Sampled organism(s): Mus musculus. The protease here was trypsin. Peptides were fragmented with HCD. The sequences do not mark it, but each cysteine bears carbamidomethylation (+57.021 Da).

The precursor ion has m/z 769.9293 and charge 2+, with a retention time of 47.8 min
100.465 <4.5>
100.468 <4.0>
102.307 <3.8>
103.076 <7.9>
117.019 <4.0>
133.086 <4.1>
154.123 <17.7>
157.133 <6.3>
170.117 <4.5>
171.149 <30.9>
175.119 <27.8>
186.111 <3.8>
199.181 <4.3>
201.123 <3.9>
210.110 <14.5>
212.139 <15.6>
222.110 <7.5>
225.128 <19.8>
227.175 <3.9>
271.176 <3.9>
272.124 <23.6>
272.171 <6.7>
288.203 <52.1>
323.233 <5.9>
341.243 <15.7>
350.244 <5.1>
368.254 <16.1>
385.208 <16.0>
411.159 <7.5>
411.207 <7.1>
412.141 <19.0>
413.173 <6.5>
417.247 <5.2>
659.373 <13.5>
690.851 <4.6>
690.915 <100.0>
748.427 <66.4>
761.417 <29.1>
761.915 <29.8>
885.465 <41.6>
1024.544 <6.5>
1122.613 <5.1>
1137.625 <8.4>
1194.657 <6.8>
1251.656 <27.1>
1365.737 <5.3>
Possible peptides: {"[Carbamyl]-DILLRPELEELR": "probable"}
Modified residues: carbamylation on the N-terminus
Matched intensity: 55%
Backbone bonds with an ion: 8 of 11
Assignments:
y1 175.119
y2 288.203
y3 417.247
y5 659.373
y7 885.465
y11++ 690.915
b2 272.124
b3 385.208
b9 1122.613
b10 1251.656
y2-NH3 271.176
y8-NH3 1024.544
y9-NH3 1137.625
precursor-NH3++ 761.417
int IL-CO 199.181
int IL 227.175
precursor-NH3++ M+1 761.915